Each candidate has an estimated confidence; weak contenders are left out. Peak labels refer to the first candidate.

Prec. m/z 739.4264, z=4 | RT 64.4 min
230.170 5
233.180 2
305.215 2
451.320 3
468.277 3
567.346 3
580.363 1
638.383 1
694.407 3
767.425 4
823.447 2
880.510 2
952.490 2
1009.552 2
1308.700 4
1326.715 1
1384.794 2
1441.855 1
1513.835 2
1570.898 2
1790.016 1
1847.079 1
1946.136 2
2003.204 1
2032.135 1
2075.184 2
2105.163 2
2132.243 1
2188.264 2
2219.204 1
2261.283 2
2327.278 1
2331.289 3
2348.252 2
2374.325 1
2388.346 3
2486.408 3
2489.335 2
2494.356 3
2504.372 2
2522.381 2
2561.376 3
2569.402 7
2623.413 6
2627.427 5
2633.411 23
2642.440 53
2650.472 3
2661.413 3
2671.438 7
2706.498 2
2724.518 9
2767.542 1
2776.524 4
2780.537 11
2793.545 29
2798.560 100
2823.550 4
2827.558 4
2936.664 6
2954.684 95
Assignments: 305.215 whole tag, 451.320 y(1), 468.277 b(1), 567.346 b(2), 580.363 y(2), 638.383 b(3), 694.407 y(3), 767.425 b(4), 823.447 y(4), 880.510 b(5), 952.490 y(5), 1009.552 b(6), 1384.794 y(6), 1441.855 b(7), 1513.835 y(7), 1570.898 b(8), 1946.136 y(8), 2003.204 b(9), 2075.184 y(9), 2132.243 b(10), 2188.264 y(10), 2261.283 b(11), 2388.346 y(12), 2504.372 b(13), 2954.684 prec
Peptide matches:
1. (+304.21)-YVAEIEK(+304.21)EK(+304.21)EENEK(+304.21): highly likely
Modified residues: a TMTpro tag on the N-terminus, a TMTpro tag on K7, a TMTpro tag on K9 and a TMTpro tag on K14
Molecular formula: C107[13C]28H220N22[15N]8O41
Precursor mass error: +0.4 ppm
Intensity explained: 32%
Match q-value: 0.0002
Protein's organism: Rattus norvegicus
Stretches of unproven order: none

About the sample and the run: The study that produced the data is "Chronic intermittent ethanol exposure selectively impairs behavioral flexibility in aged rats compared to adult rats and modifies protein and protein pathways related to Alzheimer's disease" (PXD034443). Biological source: Rattus norvegicus. Recorded for this sample: material: hippocampus; time: young adult (8 weeks old at start); tmt mix: ethanol gavage and water gavage rats; fraction: 1. Enzymatic digestion was performed using trypsin. These spectra were measured on Q Exactive HF.